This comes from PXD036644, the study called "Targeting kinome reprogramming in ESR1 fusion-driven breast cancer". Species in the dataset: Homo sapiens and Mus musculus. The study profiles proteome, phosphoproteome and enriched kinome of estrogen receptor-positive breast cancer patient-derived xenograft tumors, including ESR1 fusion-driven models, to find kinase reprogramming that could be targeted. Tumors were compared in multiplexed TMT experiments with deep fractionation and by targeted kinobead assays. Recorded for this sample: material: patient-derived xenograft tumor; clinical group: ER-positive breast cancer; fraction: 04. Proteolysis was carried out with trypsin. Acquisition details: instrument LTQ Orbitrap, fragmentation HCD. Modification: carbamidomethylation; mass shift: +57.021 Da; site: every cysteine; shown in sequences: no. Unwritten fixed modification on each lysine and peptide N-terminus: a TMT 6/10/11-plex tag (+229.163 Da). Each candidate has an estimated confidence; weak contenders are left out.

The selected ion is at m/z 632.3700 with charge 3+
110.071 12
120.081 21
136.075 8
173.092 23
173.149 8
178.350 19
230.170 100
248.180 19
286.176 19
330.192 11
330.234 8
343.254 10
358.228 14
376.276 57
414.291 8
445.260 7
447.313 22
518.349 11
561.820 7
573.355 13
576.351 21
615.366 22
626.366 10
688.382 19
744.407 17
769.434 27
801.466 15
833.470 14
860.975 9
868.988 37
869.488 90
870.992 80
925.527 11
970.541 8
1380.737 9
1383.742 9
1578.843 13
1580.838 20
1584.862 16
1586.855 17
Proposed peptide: unassigned